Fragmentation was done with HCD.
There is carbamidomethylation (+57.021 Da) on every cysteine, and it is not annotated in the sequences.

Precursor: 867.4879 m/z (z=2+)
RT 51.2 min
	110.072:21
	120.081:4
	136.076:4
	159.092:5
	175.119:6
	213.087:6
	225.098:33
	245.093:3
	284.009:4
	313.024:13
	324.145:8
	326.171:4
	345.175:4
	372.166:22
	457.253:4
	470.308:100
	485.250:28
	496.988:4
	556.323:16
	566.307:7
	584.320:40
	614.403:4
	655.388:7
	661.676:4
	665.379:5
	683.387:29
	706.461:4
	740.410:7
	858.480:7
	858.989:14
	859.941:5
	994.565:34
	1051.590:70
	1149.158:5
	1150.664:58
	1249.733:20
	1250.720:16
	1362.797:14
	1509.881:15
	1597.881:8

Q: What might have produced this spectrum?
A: HSFLVVGPQALDPVVR
Estimated confidence: almost certain

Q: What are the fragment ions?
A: {"imm. H": 110.072, "imm. F": 120.081, "y1": 175.119, "int(DP)": 213.087, "b2": 225.098, "int(LDP)": 326.171, "b3": 372.166, "a4": 457.253, "y4": 470.308, "b4": 485.250, "a5": 556.323, "b5-H2O": 566.307, "b5": 584.320, "a6": 655.388, "b6-H2O": 665.379, "b6": 683.387, "b7": 740.410, "parent-H2O^2": 858.480, "parent-H2O^2 M+1": 858.989, "y9": 994.565, "y10": 1051.590, "y11": 1150.664, "y12": 1249.733, "y13": 1362.797, "y14": 1509.881}

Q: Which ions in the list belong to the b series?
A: b2, b3, b4, b5, b6 and b7.

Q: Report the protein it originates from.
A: Haloacid dehalogenase-like hydrolase domain-containing protein 3 (HDHD3, Q9BSH5), residues 207 to 222.

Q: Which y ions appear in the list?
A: y1, y4, y9, y10, y11, y12, y13 and y14.

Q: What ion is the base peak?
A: What appears at m/z 470.308 is y4, namely the last 4 residues (PVVR), charge 1+.